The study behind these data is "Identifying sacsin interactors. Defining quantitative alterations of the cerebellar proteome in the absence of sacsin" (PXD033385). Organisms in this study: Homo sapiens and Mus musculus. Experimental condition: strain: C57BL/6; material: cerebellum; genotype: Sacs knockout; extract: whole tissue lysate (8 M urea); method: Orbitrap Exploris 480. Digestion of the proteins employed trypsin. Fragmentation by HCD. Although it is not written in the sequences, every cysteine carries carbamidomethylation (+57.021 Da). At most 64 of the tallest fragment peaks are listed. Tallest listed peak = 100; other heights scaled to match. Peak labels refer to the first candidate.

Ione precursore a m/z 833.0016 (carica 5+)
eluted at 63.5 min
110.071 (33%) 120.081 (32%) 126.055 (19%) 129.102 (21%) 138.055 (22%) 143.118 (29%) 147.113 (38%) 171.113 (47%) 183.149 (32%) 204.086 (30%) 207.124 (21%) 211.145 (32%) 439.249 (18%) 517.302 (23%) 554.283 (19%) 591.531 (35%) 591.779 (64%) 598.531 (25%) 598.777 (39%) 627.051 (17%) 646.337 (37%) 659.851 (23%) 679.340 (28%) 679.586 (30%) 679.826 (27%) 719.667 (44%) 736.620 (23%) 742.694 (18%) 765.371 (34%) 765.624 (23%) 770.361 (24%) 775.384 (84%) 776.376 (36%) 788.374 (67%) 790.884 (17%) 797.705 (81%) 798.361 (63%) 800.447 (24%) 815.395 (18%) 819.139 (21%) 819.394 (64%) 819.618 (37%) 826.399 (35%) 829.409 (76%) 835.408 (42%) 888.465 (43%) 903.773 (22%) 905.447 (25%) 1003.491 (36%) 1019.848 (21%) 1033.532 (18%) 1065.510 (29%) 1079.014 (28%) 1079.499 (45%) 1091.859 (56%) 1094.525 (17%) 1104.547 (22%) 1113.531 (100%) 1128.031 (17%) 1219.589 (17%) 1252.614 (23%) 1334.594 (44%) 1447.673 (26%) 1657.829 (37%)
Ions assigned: 147.113 [y(1)], 517.302 [y(5)], 646.337 [y(6)], 775.384 [y(7)], 888.465 [y(8)], 1003.491 [y(9)], 1104.547 [y(10)], 1219.589 [y(11)], 1334.594 [y(12)], 1447.673 [y(13)], 1657.829 [y(15)], 829.409 [y(15)(2+)], 1079.014 [b(18)(2+)], 719.667 [b(18)(3+)], 797.705 [b(20)(3+)], 1252.614 [b(21)(2+)], 835.408 [b(21)(3+)], 905.447 [b(23)(3+)], 1091.859 [b(28)(3+)], 129.102 [y(1)-H2O], 554.283 [internal PLIDD], 110.071 [Imm-H], 120.081 [Imm-F]
Ranking: {"TSIHNFM(+15.99)AHPEFRIEDSQPHIPLIDDTDLEEDAALK": "90%"}
PTMs: oxidation on M7; Calculated monoisotopic mass: 4159.9797 Da; Mass error: -1.9 ppm; Bond coverage: 13 of 35